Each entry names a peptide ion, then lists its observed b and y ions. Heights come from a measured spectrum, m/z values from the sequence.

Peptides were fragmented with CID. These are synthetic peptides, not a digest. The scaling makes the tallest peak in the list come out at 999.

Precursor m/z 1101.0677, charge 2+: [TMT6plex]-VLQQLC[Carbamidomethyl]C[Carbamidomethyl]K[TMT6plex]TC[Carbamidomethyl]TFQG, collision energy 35
329.239 : 73 b1
442.323 : 164 b2
570.381 : 218 b3
612.245 : 36 y5
615.794 : 18 y8²⁺
695.809 : 18 y9²⁺
698.440 : 381 b4
744.925 : 345 b8²⁺
752.351 : 109 y10²⁺
795.449 : 236 b9²⁺
811.524 : 309 b5
816.381 : 36 y11²⁺
875.464 : 418 b10²⁺
880.410 : 182 y12²⁺
925.988 : 454 b11²⁺
936.952 : 145 y13²⁺
971.555 : 272 b6
999.522 : 999 b12²⁺
1063.552 : 908 b13²⁺
1070.550 : 327 y7
1131.585 : 36 b7
1230.581 : 182 y8
1390.611 : 291 y9
1488.843 : 127 b8
1503.696 : 218 y10
1589.891 : 91 b9
1631.754 : 109 y11
1759.813 : 164 y12
1872.897 : 218 y13

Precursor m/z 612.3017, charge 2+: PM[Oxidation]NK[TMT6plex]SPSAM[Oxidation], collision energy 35
237.090 : 83 y2
245.095 : 166 b2
358.702 : 83 b4²⁺
359.138 : 166 b3
402.218 : 166 b5²⁺
421.175 : 999 y4
450.744 : 166 b6²⁺
490.258 : 166 y7²⁺
494.260 : 416 b7²⁺
508.207 : 500 y5
529.779 : 999 b8²⁺
563.775 : 166 y8²⁺
716.396 : 500 b4
803.428 : 999 b5
865.465 : 83 y6
979.508 : 333 y7
1058.550 : 166 b8

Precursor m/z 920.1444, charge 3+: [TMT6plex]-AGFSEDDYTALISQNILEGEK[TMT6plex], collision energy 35
301.207 : 133 b1
358.229 : 22 b2
376.276 : 999 y1
459.279 : 44 y6²⁺
505.297 : 311 b3
516.300 : 44 y7²⁺
562.340 : 999 y3
580.330 : 67 y8²⁺
592.329 : 67 b4
623.846 : 44 y9²⁺
680.388 : 89 y10²⁺
691.382 : 488 y4
721.372 : 133 b5
736.930 : 89 y11²⁺
772.448 : 200 y12²⁺
804.466 : 577 y5
822.972 : 111 y13²⁺
836.399 : 111 b6
904.504 : 111 y14²⁺
951.426 : 67 b7
962.017 : 22 y15²⁺
1019.531 : 44 y16²⁺
1031.593 : 289 y7
1084.052 : 67 y17²⁺
1114.489 : 178 b8
1127.568 : 222 y18²⁺
1159.652 : 133 y8
1201.102 : 22 y19²⁺
1215.537 : 155 b9
1229.613 : 133 y20²⁺
1246.684 : 244 y9
1286.574 : 333 b10
1359.768 : 44 y10
1399.658 : 289 b11
1472.852 : 22 y11
1512.742 : 800 b12
1599.774 : 111 b13
1727.833 : 89 b14

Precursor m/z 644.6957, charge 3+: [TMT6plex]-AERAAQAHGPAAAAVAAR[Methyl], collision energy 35
189.135 : 71 y1
251.161 : 12 y5²⁺
293.679 : 24 b3²⁺
301.207 : 48 b1
329.198 : 12 b4²⁺
331.209 : 48 y3
357.716 : 12 y8²⁺
364.716 : 36 b5²⁺
406.243 : 36 y9²⁺
428.746 : 131 b6²⁺
430.277 : 155 y4
434.754 : 59 y10²⁺
464.264 : 226 b7²⁺
501.314 : 725 y5
503.283 : 178 y11²⁺
532.794 : 964 b8²⁺
538.802 : 190 y12²⁺
561.304 : 690 b9²⁺
572.352 : 285 y6
586.351 : 107 b3
602.831 : 214 y13²⁺
609.831 : 238 b10²⁺
638.349 : 369 y14²⁺
657.388 : 71 b4
673.868 : 48 y15²⁺
680.868 : 381 b12²⁺
714.426 : 143 y8
716.386 : 416 b13²⁺
728.425 : 59 b5
751.919 : 381 y16²⁺
801.439 : 285 b15²⁺
811.478 : 868 y9
816.440 : 83 y17²⁺
836.958 : 500 b16²⁺
856.484 : 190 b6
868.500 : 999 y10
872.476 : 500 b17²⁺
927.521 : 190 b7
1005.559 : 119 y11
1064.580 : 143 b8
1076.596 : 59 y12
1121.601 : 59 b9
1204.655 : 24 y13

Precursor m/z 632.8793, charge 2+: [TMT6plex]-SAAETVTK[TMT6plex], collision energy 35
317.202 : 316 b1
376.276 : 716 y1
388.239 : 450 b2
403.745 : 67 y5²⁺
459.276 : 566 b3
474.782 : 117 y7²⁺
477.323 : 916 y2
576.392 : 566 y3
588.319 : 999 b4
677.440 : 633 y4
689.367 : 500 b5
788.435 : 416 b6
806.482 : 450 y5
877.519 : 716 y6
889.483 : 366 b7
948.556 : 416 y7

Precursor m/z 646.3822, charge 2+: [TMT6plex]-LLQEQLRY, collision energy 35
338.182 : 35 y2
343.254 : 386 b1
451.266 : 53 y3
456.338 : 228 b2
475.259 : 18 y7²⁺
555.845 : 999 b7²⁺
579.325 : 315 y4
584.397 : 228 b3
708.367 : 88 y5
713.440 : 403 b4
836.426 : 263 y6
841.498 : 280 b5
949.510 : 350 y7
954.582 : 210 b6

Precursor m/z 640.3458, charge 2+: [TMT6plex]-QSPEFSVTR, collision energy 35
231.637 : 20 y4²⁺
276.167 : 30 y2
358.229 : 460 b1
375.235 : 30 y3
418.219 : 30 y7²⁺
445.261 : 400 b2
462.267 : 50 y4
542.314 : 20 b3
609.336 : 999 y5
671.356 : 689 b4
738.378 : 20 y6
818.425 : 210 b5
835.431 : 609 y7
905.457 : 320 b6
922.463 : 809 y8
1004.525 : 270 b7
1105.573 : 320 b8

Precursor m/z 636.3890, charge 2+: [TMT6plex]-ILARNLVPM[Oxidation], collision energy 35
263.106 : 340 y2
342.242 : 20 b4²⁺
343.254 : 80 b1
362.174 : 30 y3
399.263 : 60 b5²⁺
455.805 : 160 b6²⁺
456.338 : 90 b2
505.340 : 949 b7²⁺
527.375 : 20 b3
553.866 : 230 b8²⁺
683.477 : 20 b4
745.403 : 10 y6
816.440 : 40 y7
910.604 : 70 b6
929.524 : 110 y8
1009.672 : 999 b7

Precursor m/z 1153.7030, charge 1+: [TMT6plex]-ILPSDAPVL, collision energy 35
343.254 : 50 b1
456.338 : 200 b2
640.423 : 30 b4
698.372 : 110 y7
755.450 : 999 b5
811.456 : 100 y8
826.487 : 400 b6
923.540 : 30 b7
1022.608 : 180 b8

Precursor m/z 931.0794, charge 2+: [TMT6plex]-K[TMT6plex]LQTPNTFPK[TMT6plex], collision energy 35
376.276 : 130 y1
473.328 : 999 y2
517.298 : 30 y7²⁺
570.861 : 30 b6²⁺
587.428 : 300 b1
620.397 : 130 y3
621.385 : 110 b7²⁺
694.919 : 100 b8²⁺
700.512 : 160 b2
721.445 : 90 y4
743.445 : 30 b9²⁺
828.571 : 350 b3
835.488 : 30 y5
932.540 : 10 y6
1033.588 : 120 y7
1140.714 : 90 b6
1161.646 : 70 y8
1241.762 : 130 b7
1274.731 : 140 y9
1388.830 : 529 b8
1485.883 : 10 b9

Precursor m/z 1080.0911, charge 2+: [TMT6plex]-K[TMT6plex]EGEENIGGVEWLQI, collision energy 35
373.245 : 10 y3
559.324 : 20 y4
587.428 : 40 b1
629.856 : 70 b7²⁺
658.367 : 50 b8²⁺
686.877 : 160 b9²⁺
688.366 : 60 y5
716.471 : 60 b2
736.411 : 270 b10²⁺
773.492 : 10 b3
787.435 : 40 y6
800.933 : 999 b11²⁺
893.972 : 889 b12²⁺
901.478 : 20 y8
902.535 : 80 b4
950.514 : 839 b13²⁺
1014.562 : 969 y9
1031.577 : 80 b5
1128.605 : 10 y10
1145.620 : 80 b6
1257.647 : 10 y11
1258.704 : 180 b7
1315.726 : 70 b8
1372.747 : 50 b9
1443.711 : 20 y13
1471.816 : 120 b10
1600.858 : 80 b11
1786.938 : 30 b12
1900.022 : 30 b13

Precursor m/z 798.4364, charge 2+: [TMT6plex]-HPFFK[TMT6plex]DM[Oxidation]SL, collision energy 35
366.169 : 40 y3
367.229 : 519 b1
464.282 : 10 b2
558.342 : 60 b5²⁺
566.799 : 10 y7²⁺
611.350 : 40 b3
615.326 : 70 y8²⁺
615.855 : 999 b6²⁺
689.373 : 100 b7²⁺
732.889 : 100 b8²⁺
758.419 : 40 b4
838.454 : 40 y5
985.523 : 40 y6
1132.591 : 20 y7
1229.644 : 709 y8
1230.703 : 370 b6
1377.739 : 20 b7